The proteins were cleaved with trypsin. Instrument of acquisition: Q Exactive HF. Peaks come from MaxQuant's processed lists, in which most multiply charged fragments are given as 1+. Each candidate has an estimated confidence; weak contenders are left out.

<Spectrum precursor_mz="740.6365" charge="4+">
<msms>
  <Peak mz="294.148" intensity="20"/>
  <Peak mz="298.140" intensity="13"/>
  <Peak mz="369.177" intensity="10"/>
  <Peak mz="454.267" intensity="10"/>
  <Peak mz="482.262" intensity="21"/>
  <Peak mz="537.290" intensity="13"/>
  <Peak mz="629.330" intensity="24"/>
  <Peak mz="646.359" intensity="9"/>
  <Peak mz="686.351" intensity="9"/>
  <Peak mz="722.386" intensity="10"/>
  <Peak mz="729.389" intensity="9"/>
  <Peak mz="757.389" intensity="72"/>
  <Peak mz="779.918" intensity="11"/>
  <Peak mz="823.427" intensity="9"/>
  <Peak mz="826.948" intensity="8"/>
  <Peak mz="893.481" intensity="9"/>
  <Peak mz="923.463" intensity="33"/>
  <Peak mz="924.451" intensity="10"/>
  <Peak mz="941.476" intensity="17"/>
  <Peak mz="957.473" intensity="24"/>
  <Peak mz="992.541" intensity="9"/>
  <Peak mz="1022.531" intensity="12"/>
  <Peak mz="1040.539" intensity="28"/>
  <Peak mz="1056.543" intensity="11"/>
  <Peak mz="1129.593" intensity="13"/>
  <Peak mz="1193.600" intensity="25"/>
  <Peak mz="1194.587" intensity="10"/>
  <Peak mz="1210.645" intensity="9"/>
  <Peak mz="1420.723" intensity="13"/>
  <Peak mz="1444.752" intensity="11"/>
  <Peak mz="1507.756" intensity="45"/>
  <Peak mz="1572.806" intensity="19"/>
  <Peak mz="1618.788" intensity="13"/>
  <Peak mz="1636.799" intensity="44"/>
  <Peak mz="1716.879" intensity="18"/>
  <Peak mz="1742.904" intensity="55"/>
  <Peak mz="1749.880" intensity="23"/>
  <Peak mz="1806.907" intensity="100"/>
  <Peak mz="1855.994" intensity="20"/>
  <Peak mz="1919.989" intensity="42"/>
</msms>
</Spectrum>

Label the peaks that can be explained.
294.148 -> y2 | 298.140 -> b3 | 369.177 -> b4 | 454.267 -> a5 | 482.262 -> b5 | 629.330 -> b6 | 686.351 -> PEALFQ internal | 729.389 -> a7 | 757.389 -> b7 | 923.463 -> b9-H2O | 924.451 -> b9-NH3 | 941.476 -> b9 | 957.473 -> y8 | 992.541 -> y9-CH4SO | 1022.531 -> b10-H2O | 1040.539 -> b10 | 1056.543 -> y9 | 1193.600 -> y10 | 1210.645 -> b12 | 1420.723 -> y13 | 1444.752 -> y27 2+ | 1507.756 -> y14 | 1572.806 -> y15-CH4SO | 1618.788 -> y15-H2O | 1636.799 -> y15 | 1742.904 -> y17-CH4SO | 1749.880 -> y16 | 1806.907 -> y17 | 1855.994 -> y18-CH4SO | 1919.989 -> y18

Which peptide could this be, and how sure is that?
APEALFQPSVLGLESGGIHVTTFNSIM[Oxidation]K [99%]

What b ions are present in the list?
b3, b4, b5, b6, b7, b9, b10 and b12.

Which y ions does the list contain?
y2, y8, y9, y10, y13, y14, y15, y16, y17, y18 and y27.

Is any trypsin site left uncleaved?
There are none.